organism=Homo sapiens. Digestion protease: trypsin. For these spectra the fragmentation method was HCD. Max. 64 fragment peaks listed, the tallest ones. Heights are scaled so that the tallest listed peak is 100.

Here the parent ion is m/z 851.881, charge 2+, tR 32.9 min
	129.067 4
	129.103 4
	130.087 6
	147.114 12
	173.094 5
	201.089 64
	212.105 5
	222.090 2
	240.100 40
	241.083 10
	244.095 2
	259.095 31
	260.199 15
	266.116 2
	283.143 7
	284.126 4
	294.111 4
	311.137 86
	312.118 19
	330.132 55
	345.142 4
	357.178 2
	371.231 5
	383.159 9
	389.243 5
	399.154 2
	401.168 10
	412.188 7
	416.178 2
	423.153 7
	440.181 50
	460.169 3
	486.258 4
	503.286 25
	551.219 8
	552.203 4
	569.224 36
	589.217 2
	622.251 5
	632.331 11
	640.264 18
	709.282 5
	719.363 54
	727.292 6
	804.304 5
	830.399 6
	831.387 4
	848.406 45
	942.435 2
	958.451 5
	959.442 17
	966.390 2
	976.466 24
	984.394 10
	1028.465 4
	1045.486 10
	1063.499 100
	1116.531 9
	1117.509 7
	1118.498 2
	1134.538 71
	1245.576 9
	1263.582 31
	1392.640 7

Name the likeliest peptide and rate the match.
1) [-17.0265]-QQAEEASQESENELK (99%)

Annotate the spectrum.
147.114 -> y1; 260.199 -> y2; 389.243 -> y3; 503.286 -> y4; 632.331 -> y5; 719.363 -> y6; 848.406 -> y7; 976.466 -> y8; 1063.499 -> y9; 1134.538 -> y10; 1263.582 -> y11; 240.100 -> b2; 311.137 -> b3; 440.181 -> b4; 569.224 -> b5; 640.264 -> b6; 727.292 -> b7; 984.394 -> b9; 129.103 -> y1-H2O; 130.087 -> y1-NH3; 371.231 -> y3-H2O; 486.258 -> y4-NH3; 830.399 -> y7-H2O; 831.387 -> y7-NH3; 958.451 -> y8-H2O; 959.442 -> y8-NH3; 1045.486 -> y9-H2O; 1116.531 -> y10-H2O; 1117.509 -> y10-NH3; 1245.576 -> y11-H2O; 222.090 -> b2-H2O; 294.111 -> b3-NH3; 423.153 -> b4-NH3; 551.219 -> b5-H2O; 552.203 -> b5-NH3; 622.251 -> b6-H2O; 709.282 -> b7-H2O; 966.390 -> b9-H2O; 212.105 -> a2; 283.143 -> a3; 412.188 -> a4; 173.094 -> AE-CO internal; 201.089 -> AE internal; 241.083 -> EE-H2O internal; 244.095 -> EN internal; 259.095 -> EE internal; 330.132 -> AEE internal; 345.142 -> SQE internal; 357.178 -> NEL internal; 401.168 -> AEEA internal; 416.178 -> EASQ internal; 460.169 -> ESEN internal